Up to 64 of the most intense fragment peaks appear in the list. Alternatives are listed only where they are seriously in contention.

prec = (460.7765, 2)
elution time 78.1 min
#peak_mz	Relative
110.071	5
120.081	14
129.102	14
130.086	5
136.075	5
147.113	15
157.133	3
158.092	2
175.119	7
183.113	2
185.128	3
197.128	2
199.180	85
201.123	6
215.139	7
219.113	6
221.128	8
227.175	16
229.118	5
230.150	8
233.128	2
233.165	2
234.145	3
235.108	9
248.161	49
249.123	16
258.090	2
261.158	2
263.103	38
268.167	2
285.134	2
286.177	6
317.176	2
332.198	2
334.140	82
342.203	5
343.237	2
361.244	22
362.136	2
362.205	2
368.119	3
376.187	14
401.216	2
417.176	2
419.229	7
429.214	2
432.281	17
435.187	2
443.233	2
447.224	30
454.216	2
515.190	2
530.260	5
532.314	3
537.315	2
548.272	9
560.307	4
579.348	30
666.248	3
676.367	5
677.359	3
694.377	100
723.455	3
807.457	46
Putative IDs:
  LLDFAITK, 99%
Formula: C44H73N9O12
Source protein: CHK kinase-like domain-containing protein (g.17641, A0A1B6GPN4)
Position in protein: 269-276
Measured neutral mass: 919.538 Da
Peak annotations: immonium F (120.081), y1-18 (129.102), y1-17 (130.086), y1 (147.113), int(AI-28) (157.133), int(AI) (185.128), int(IT-18) (197.128), a2 (199.180), int(LD-28) (201.123), int(IT) (215.139), int(FA) (219.113), b2 (227.175), int(LD) (229.118), y2-18 (230.150), int(DF-28) (235.108), y2 (248.161), int(DF) (263.103), int(AIT-18) (268.167), int(AIT) (286.177), int(FAI) (332.198), int(DFA) (334.140), b3 (342.203), y3-18 (343.237), y3 (361.244), int(LDF) (376.187), y4 (432.281), int(LDFA) (447.224), a5 (532.314), b5 (560.307), y5 (579.348), y6-18 (676.367), y6 (694.377), y7 (807.457)

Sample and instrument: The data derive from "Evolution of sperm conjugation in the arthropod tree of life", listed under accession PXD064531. Sample details: organism: Cuerna striata; material: spermatostyles (pooled from several males); extract: SDS-PAGE gel slice, in-gel tryptic digest; fraction: gel slice 3. Enzymatic digestion was performed using trypsin. The instrument used was Orbitrap Fusion Lumos.